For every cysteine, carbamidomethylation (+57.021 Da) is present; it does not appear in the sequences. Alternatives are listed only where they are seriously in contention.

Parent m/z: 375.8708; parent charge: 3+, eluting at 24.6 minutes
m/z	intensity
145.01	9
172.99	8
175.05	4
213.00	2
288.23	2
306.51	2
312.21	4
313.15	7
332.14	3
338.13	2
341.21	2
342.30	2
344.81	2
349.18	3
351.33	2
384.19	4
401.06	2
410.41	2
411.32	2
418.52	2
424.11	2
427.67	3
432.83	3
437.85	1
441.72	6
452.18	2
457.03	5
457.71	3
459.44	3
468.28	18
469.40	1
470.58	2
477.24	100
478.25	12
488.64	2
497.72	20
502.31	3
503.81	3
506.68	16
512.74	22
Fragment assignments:
477.24: y8^2+
512.74: y9^2+
145.01: a2
172.99: b2
441.72: y7^2+
175.05: y1
502.31: y4
Top candidate: TAADHQTILR [0.99]
Modified residues: none | Precursor error: -2.9 ppm | Backbone bonds with an ion: 5 of 9 | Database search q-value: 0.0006 | Order taken from the database: D4-Q6, T7-L9

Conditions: The study's record names Mus musculus and Rattus norvegicus. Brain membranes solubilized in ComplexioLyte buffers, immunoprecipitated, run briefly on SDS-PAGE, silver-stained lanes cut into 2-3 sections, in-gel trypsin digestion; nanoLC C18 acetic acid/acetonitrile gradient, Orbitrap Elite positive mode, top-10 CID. Sample conditions: method: Orbitrap Elite, nanoLC-MS/MS, CID top-10, positive; genotype: Noelin-1/2/3 triple knockout; treatment: affinity purification with anti-GluA1-4 antibody mix. Proteins were proteolysed with trypsin. Dissociation method: CID. The fragment scans are low resolution (about ±0.5 m/z).